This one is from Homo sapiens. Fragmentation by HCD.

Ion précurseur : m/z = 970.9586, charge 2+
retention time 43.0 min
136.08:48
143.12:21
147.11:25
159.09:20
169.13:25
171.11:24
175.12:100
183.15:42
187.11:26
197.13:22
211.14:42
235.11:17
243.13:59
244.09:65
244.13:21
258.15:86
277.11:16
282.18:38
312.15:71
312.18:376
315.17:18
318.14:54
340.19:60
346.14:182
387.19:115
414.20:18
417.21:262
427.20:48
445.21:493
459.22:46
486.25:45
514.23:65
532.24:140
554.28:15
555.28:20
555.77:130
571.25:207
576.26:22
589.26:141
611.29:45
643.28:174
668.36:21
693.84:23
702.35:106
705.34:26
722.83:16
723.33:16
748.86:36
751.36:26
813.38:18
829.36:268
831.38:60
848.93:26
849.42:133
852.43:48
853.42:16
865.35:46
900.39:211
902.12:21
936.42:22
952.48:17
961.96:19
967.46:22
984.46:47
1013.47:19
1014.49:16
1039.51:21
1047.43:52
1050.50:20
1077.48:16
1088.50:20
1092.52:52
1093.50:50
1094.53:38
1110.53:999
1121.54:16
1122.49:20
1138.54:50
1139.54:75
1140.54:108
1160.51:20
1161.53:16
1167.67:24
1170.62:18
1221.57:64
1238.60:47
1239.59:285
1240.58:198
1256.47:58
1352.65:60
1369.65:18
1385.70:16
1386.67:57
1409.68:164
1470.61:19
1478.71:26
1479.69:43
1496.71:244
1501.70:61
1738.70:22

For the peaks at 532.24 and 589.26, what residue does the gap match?
The peaks are 57.02 apart, matching glycine (G) with residue mass 57.02.

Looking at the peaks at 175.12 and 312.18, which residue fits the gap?
gap=137.06; residue=histidine (H); residue mass=137.06

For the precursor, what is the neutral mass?
From (m/z − 1.00728) × 2 we get 1939.903 Da.

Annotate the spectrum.
175.12 is y1 +R, 312.18 is y2 +H, 427.20 is y3 +D, 643.28 is y5 +SE, 829.36 is y6 +W, 900.39 is y7 +A, 1013.47 is y8 +L, 1110.53 is y9 +P, 555.77 is y9++, 1239.59 is y10 +E, 1352.65 is y11 +L, 1409.68 is y12 +G, 705.34 is y12++, 1496.71 is y13 +S, 748.86 is y13++, 346.14 is b3 +(pyro)-QYA, 445.21 is b4 +V, 532.24 is b5 +S, 589.26 is b6 +G, 702.35 is b7 +L, 831.38 is b8 +E, 1092.52 is y9-H2O, 1093.50 is y9-NH3, 1221.57 is y10-H2O, 611.29 is y10-H2O++, 1478.71 is y13-H2O, 1479.69 is y13-NH3, 514.23 is b5-H2O, 571.25 is b6-H2O, 813.38 is b8-H2O, 318.14 is a3, 417.21 is a4, 961.96 is parent-H2O++, 143.12 is int(AV-CO), 171.11 is int(AV), 183.15 is int(PL-CO), 187.11 is int(VS), 211.14 is int(PL), 235.11 is int(YA), 243.13 is int(LE), 244.13 is int(VSG), 258.15 is int(AVS), 282.18 is int(PLA), 315.17 is int(AVSG), 340.19 is int(LEP), 387.19 is int(SGLE), 136.08 is immonium Y, 159.09 is immonium W

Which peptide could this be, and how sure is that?
(pyro)-QYAVSGLEPLAWSEDHR [99%]